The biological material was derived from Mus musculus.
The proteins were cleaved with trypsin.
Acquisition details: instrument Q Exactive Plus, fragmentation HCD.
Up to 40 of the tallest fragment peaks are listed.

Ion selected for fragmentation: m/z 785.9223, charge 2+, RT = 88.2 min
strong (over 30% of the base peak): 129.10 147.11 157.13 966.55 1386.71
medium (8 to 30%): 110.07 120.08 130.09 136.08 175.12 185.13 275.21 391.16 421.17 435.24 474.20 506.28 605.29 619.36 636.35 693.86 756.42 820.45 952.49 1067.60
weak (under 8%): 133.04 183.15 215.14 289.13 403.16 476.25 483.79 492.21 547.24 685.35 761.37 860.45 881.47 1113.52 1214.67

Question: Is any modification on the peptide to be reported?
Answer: Yes. On the peptide: deamidation on N3 and carbamidomethylation on C12.

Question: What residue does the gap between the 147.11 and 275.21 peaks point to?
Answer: Observed 128.10, residue mass 128.09, matched to lysine (K).

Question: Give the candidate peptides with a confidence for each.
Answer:
- ALN(deam)GFTPLHIAC(cam)KK - 99%

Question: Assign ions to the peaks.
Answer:
147.11  y1
275.21  y2
435.24  y3
506.28  y4
619.36  y5
756.42  y6
966.55  y8
483.79  y8²⁺
1067.60  y9
1214.67  y10
636.35  y11²⁺
1386.71  y12
693.86  y12²⁺
185.13  b2
605.29  b6
952.49  b9
129.10  y1-H2O
130.09  y1-NH3
685.35  y12-NH3²⁺
157.13  a2
289.13  internal-C(cam)K
421.17  internal-N(deam)GFT
110.07  imm. H
120.08  imm. F
133.04  imm. C(cam)

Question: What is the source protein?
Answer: Ankyrin-1 (Ank1, Q02357), residues 364 to 377; number of other genes with the same peptide: 2.